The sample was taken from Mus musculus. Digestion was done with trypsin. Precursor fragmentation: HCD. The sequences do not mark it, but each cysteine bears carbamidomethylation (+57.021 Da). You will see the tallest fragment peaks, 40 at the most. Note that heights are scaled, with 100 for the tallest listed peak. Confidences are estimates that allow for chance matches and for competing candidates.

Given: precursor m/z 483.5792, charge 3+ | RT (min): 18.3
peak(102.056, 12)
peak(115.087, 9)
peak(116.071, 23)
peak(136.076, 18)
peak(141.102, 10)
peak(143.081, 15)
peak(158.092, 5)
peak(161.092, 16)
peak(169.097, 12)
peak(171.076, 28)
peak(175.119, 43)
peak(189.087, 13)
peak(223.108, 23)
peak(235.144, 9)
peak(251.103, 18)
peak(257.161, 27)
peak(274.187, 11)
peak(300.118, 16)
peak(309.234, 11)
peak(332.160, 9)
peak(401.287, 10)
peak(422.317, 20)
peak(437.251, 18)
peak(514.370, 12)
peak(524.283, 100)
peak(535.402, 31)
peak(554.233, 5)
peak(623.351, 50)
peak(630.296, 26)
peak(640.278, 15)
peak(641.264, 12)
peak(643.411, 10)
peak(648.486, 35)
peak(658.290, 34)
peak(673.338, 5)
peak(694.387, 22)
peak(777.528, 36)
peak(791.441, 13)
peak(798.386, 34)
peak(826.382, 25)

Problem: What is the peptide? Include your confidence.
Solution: NENRGSPAVSYVR, probability 99%

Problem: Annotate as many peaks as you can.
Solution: imm(E) (102.056); imm(Y) (136.076); int. PA-CO (141.102); y1-NH3 (158.092); int. PA (169.097); y1 (175.119); int. SY-CO (223.108); int. SY (251.103); y2-NH3 (257.161); y2 (274.187); y3 (437.251); y4 (524.283); b5-NH3 (554.233); y5 (623.351); a6 (630.296); b6-H2O (640.278); b6-NH3 (641.264); b6 (658.290); y6 (694.387); y7 (791.441); a8 (798.386); b8 (826.382)

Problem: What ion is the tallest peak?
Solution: m/z 524.283 is assigned as y4, that is, the last 4 residues (SYVR), charge 1+.

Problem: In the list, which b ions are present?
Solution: b6 and b8.